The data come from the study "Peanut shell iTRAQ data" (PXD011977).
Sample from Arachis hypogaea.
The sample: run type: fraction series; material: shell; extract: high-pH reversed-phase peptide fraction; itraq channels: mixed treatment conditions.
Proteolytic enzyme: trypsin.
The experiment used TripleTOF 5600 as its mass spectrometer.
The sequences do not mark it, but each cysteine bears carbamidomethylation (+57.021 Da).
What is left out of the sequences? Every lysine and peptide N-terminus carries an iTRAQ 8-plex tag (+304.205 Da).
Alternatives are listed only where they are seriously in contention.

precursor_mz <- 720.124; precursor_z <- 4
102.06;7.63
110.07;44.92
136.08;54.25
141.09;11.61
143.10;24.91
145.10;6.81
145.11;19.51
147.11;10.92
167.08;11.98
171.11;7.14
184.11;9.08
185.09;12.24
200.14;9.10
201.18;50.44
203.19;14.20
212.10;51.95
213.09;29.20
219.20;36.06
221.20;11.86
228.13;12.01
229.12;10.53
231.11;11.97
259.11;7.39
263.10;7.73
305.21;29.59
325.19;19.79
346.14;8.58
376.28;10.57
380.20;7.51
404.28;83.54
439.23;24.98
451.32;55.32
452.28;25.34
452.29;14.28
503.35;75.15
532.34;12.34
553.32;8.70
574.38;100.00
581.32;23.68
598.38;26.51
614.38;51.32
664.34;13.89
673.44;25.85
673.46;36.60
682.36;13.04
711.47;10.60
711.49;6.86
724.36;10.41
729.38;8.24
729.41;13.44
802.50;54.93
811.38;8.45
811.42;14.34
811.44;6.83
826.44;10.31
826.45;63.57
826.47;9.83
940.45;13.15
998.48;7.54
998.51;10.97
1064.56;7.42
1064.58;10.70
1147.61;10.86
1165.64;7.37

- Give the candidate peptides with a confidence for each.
  VVAVEFDTYPNLNLGDPDYK
Confidence: 0.99
Alternative assignments: none in contention

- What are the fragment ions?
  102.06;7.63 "immonium E"
110.07;44.92 "unknown"
136.08;54.25 "immonium Y"
141.09;11.61 "unknown"
143.10;24.91 "unknown"
145.10;6.81 "unknown"
145.11;19.51 "unknown"
147.11;10.92 "unknown"
167.08;11.98 "unknown"
171.11;7.14 "int(VA)"
184.11;9.08 "unknown"
185.09;12.24 "int(DP-CO)"
200.14;9.10 "unknown"
201.18;50.44 "unknown"
203.19;14.20 "unknown"
212.10;51.95 "unknown"
213.09;29.20 "int(DP)"
219.20;36.06 "unknown"
221.20;11.86 "unknown"
228.13;12.01 "int(NL)"
229.12;10.53 "unknown"
231.11;11.97 "unknown"
259.11;7.39 "unknown"
263.10;7.73 "unknown"
305.21;29.59 "tag ion"
325.19;19.79 "int(PNL)"
346.14;8.58 "unknown"
376.28;10.57 "a1"
380.20;7.51 "unknown"
404.28;83.54 "b1"
439.23;24.98 "int(PNLN)"
451.32;55.32 "y1"
452.28;25.34 "unknown"
452.29;14.28 "unknown"
503.35;75.15 "b2"
532.34;12.34 "unknown"
553.32;8.70 "unknown"
574.38;100.00 "b3"
581.32;23.68 "unknown"
598.38;26.51 "unknown"
614.38;51.32 "y2"
664.34;13.89 "unknown"
673.44;25.85 "unknown"
673.46;36.60 "unknown"
682.36;13.04 "unknown"
711.47;10.60 "unknown"
711.49;6.86 "unknown"
724.36;10.41 "unknown"
729.38;8.24 "unknown"
729.41;13.44 "y3"
802.50;54.93 "b5"
811.38;8.45 "unknown"
811.42;14.34 "unknown"
811.44;6.83 "unknown"
826.44;10.31 "unknown"
826.45;63.57 "y4"
826.47;9.83 "unknown"
940.45;13.15 "unknown"
998.48;7.54 "unknown"
998.51;10.97 "y6"
1064.56;7.42 "unknown"
1064.58;10.70 "b7"
1147.61;10.86 "b8-H2O"
1165.64;7.37 "b8"

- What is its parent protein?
  Agglutinin (DS421_19g665300, A0A6B9VCJ7), residues 164 to 183; the same sequence is also encoded elsewhere (other genes: 1).

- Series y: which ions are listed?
  y1, y2, y3, y4 and y6.